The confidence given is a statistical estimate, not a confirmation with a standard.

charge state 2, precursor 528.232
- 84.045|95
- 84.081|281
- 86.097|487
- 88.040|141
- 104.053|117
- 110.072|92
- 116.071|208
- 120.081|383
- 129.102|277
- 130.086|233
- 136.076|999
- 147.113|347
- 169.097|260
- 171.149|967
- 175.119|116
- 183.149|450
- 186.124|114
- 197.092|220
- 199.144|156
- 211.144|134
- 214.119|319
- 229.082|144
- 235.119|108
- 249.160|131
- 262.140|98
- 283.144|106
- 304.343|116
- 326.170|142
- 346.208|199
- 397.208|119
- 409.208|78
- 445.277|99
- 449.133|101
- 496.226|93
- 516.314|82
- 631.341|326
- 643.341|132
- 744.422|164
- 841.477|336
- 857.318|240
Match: VVDMDSMMK (probable)
Elemental formula: C42H74N10O15S3; Monoisotopic mass: 1054.4497 Da; Bonds covered: 3 of 8; Order not shown by the fragments: D3-D5, S6-M8
Assignments:
- imm(K-NH3), 84.081
- imm(D), 88.040
- imm(M), 104.053
- y1-H2O, 129.102
- y1-NH3, 130.086
- y1, 147.113
- a2, 171.149
- b2, 199.144
- int. DMDS, 449.133
- y4, 496.226
- y7, 857.318

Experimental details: Protease: trypsin. The instrument in this experiment was Q Exactive.